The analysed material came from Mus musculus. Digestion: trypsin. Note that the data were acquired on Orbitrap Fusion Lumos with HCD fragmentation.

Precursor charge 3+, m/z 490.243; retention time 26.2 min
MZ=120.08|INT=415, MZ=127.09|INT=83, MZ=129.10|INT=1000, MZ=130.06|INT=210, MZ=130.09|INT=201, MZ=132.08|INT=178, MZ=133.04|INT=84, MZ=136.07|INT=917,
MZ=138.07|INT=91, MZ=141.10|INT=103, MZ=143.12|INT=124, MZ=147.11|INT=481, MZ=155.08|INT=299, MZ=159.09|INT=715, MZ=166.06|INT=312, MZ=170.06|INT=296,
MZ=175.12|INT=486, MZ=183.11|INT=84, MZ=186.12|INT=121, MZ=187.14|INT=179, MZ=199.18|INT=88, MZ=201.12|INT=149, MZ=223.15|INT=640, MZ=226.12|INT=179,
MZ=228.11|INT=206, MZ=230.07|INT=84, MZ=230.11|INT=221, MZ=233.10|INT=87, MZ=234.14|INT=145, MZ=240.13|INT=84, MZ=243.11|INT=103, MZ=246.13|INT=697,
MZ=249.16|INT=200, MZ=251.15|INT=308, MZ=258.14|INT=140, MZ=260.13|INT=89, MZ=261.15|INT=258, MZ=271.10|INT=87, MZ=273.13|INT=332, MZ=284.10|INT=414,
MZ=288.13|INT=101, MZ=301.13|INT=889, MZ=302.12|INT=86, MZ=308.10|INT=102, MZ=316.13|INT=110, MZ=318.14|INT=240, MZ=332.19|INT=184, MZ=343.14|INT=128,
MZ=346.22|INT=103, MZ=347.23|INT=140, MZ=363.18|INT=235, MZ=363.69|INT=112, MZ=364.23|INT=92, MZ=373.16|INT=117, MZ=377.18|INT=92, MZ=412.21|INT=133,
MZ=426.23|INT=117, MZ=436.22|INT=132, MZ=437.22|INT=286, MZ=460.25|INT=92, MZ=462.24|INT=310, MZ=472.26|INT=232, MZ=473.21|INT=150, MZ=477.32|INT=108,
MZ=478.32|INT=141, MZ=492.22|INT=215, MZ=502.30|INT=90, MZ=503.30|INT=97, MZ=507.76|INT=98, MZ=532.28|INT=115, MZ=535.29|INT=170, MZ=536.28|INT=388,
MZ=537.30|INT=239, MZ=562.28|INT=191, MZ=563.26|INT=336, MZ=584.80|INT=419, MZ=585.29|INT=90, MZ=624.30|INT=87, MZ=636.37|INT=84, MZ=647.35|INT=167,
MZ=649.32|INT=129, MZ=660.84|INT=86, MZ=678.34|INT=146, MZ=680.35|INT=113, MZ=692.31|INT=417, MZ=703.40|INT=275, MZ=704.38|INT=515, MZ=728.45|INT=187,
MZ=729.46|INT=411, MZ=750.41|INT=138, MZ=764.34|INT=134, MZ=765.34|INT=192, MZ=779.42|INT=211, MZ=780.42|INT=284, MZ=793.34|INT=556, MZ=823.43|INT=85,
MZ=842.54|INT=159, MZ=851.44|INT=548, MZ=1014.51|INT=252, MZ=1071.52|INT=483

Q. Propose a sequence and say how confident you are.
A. YHPGYFGK[Carbamidomethyl]VGMR (high)

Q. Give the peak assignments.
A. 136.07 (imm. Y), 301.13 (b(2)), 851.44 (y(7)), 704.38 (y(6)), 175.12 (y(1)), 1071.52 (y(9)), 584.80 (y(10)²⁺), 120.08 (imm. F), 273.13 (a(2)), 462.24 (y(4)), 1014.51 (y(8)), 318.14 (int(PGY)), 363.18 (y(3)), 765.34 (b(6)), 647.35 (y(5)), 426.23 (y(7)²⁺), 288.13 (int(VGM)), 507.76 (y(8)²⁺)

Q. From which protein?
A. Large ribosomal subunit protein uL15 (Rpl27a, P14115), residues 48 to 59.

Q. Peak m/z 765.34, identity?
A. m/z 765.34: b(6), the first 6 residues (YHPGYF), charge 1+.

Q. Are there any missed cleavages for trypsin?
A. Missed sites: 0.

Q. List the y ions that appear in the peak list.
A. y1, y3, y4, y5, y6, y7, y8, y9 and y10.